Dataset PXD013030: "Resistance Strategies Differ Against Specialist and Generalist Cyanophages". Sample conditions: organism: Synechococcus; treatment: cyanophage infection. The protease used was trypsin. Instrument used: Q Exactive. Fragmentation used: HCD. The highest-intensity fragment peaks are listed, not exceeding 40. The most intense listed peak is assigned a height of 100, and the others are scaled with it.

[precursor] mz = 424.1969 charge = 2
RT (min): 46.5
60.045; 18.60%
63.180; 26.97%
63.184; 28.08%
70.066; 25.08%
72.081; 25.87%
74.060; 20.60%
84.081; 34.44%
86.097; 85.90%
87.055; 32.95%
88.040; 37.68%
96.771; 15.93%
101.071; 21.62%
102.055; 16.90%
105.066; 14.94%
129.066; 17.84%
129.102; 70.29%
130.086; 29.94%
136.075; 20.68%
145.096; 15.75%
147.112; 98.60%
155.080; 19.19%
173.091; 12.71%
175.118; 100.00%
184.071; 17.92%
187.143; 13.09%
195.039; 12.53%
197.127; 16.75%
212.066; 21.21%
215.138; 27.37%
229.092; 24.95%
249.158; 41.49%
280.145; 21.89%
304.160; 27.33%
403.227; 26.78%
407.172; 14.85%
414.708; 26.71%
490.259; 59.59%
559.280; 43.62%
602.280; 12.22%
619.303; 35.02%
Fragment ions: 175.118 -> y1 +R, 304.160 -> y2 +E, 403.227 -> y3 +V, 490.259 -> y4 +S, 619.303 -> y5 +E, 229.092 -> b2 +NN, 602.280 -> y5-NH3, 212.066 -> b2-NH3, 87.055 -> a1, 60.045 -> imm. S, 72.081 -> imm. V, 102.055 -> imm. E
Possible identities: {"NNESVER": 0.99}
Molecular formula: C32H54N12O15 | Mass error: -4.6 ppm | Intensity explained: 33% | Bonds covered: 5 of 6 | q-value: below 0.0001 | Measured neutral mass: 846.379 Da | Residues the ladder does not order: none